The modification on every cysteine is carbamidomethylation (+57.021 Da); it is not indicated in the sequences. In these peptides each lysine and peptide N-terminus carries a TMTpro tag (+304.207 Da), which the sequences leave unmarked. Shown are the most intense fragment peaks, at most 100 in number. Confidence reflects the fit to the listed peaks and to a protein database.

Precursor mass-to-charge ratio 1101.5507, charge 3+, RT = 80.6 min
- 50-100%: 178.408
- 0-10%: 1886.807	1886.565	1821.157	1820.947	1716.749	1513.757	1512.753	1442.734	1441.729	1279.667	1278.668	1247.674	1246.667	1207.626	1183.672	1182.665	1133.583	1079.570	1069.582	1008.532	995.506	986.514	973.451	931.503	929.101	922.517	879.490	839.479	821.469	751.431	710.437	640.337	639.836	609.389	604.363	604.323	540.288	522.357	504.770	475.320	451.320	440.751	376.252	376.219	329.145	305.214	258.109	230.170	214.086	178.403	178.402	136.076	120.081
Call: AVEFQEAQAYADDNSLLFM[+15.9949]ETSAK
Estimated confidence: 99%
Mods: oxidation on M19 | Formula: C133[13C]14H226N30[15N]4O49S | Calculated mass: 3301.6310 Da | Precursor error: -0.2 ppm | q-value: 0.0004 | Source protein: Ras-related protein Rab-5C (RAB5C, P51148) | Position in protein: 143-166 | Organism: Homo sapiens | Measured neutral mass: 3301.630 Da | Order not shown by the fragments: D12-L16
Ion assignments:
451.320,y1
522.357,y2
609.389,y3
710.437,y4
839.479,y5
986.514,y6
1133.583,y7
1246.667,y8
376.252,b1
475.320,b2
604.363,b3
751.431,b4
879.490,b5
1008.532,b6
1079.570,b7
1207.626,b8
1278.668,b9
1441.729,b10
1512.753,b11
821.469,y5-H2O
922.517,y6-CH4SO
1069.582,y7-CH4SO
1182.665,y8-CH4SO
329.145,QEA internal
120.081,immonium F
136.076,immonium Y
305.214,intact tag
1247.674,y8 isotope
1279.667,b9 isotope
1442.734,b10 isotope
1513.757,b11 isotope

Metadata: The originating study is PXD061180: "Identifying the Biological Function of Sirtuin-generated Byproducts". Organism: Homo sapiens. Recorded for this sample: strain: HCT116; material: cell lysate; extract: soluble fraction after 48-58 °C heat gradient; multiplexed treatments: water control, O-acetyl-ADP-ribose, ADP-ribose, nicotinamide, NAD, AMP (1 mM each). The sample was digested using trypsin. Tandem mass spectra were obtained on Orbitrap Fusion Lumos by means of HCD fragmentation.